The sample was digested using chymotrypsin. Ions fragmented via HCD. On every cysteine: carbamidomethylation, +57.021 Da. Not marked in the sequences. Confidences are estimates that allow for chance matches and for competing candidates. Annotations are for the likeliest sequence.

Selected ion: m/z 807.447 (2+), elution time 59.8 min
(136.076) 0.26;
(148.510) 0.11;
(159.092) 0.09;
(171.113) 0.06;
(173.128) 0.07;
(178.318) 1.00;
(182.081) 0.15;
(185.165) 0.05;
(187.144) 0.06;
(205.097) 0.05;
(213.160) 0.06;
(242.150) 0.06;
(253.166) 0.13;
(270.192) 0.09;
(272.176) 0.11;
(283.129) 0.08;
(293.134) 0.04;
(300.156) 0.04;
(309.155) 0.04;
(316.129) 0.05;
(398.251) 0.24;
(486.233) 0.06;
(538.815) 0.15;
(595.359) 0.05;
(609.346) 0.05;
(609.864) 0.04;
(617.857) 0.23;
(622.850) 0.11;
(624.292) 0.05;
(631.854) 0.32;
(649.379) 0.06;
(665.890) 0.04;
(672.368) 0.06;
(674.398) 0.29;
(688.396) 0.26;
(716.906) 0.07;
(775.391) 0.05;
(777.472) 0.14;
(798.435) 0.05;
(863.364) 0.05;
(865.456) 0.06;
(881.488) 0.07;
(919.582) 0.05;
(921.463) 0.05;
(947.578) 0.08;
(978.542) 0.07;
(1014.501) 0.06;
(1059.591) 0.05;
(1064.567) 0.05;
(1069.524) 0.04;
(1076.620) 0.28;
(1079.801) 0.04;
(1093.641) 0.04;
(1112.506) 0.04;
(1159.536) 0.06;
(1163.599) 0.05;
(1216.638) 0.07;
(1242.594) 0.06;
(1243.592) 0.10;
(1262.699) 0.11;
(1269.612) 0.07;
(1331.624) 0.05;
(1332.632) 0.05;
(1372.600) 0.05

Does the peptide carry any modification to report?
No modifications to list.

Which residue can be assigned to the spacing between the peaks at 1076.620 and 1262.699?
The difference is 186.079, which corresponds to tryptophan (W), residue mass 186.079.

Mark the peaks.
ion	m/z
b11²⁺	631.854
b10	1076.620
b12²⁺	688.396
immonium Y	136.076
b3	398.251
b10²⁺	538.815
y1	182.081
b7	777.472
b2-NH3	253.166
b11-H2O²⁺	622.850
b11	1262.699
immonium W	159.092
b2	270.192
b9	947.578
b13²⁺	716.906
y11	1216.638
int(GL)	171.113
b6	649.379
int(GLEW)	486.233
a9	919.582
int(EW)	316.129
parent-H2O²⁺	798.435
b10-NH3	1059.591
int(GLE)	300.156

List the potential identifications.
IRQPPGKGLEWIGY
How sure: 0.99

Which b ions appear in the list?
b2, b3, b6, b7, b9, b10, b11, b12 and b13.

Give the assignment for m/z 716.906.
The peak at m/z 716.906 is b13²⁺: the first 13 residues (IRQPPGKGLEWIG), charge 2+.